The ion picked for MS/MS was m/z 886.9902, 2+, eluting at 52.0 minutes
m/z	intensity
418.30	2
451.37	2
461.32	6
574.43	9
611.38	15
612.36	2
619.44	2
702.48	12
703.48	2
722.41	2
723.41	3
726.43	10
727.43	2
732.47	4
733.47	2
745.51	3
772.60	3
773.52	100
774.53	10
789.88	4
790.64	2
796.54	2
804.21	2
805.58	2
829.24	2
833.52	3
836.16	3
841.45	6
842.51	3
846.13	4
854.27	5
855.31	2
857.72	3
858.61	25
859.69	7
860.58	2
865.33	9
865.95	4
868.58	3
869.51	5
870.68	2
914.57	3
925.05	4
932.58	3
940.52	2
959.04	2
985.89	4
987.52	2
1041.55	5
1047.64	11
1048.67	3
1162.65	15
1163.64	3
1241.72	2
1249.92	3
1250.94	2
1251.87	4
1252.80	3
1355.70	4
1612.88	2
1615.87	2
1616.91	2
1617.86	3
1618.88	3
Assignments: {"b1": 418.30, "y1": 451.37, "y2": 611.38, "y2 13C": 612.36, "b3": 619.44, "y3": 726.43, "y3 13C": 727.43, "b4": 732.47, "b4 13C": 733.47, "b5": 833.52, "y4": 841.45, "y4 13C": 842.51, "b6-H2O": 914.57, "b6": 932.58, "y5": 940.52, "y6": 1041.55, "b7": 1047.64, "b7 13C": 1048.67, "b8": 1162.65, "b8 13C": 1163.64, "y9": 1355.70}
Match: [TMTpro]-INSITVDN[Deamidated]C[Carbamidomethyl]K[TMTpro]
Confidence: almost certain
PTMs: a TMTpro tag on the N-terminus, deamidation on N8, carbamidomethylation on C9 and a TMTpro tag on K10 | Molecular formula: C63[13C]14H131N15[15N]4O25S | Precursor mass error: +1.3 ppm | Explained intensity: 27% | Cleavages seen: 8 of 9 | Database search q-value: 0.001 | Taxon: Homo sapiens

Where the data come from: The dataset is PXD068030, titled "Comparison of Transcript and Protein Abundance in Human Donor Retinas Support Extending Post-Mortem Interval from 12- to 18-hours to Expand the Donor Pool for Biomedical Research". Taxonomy: Homo sapiens. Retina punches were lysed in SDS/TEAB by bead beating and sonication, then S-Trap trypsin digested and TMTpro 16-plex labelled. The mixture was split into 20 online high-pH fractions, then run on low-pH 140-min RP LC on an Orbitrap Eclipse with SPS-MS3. Sample conditions: material: retina (macular punch inferior to fovea); mixed in multiplex: post-mortem interval 12 h and 18 h, 7 donors; fraction: high pH fraction 27% acetonitrile. Digestion: trypsin. Recorded with CID fragmentation (instrument: Orbitrap Eclipse). Fragment tolerance: 0.5 m/z.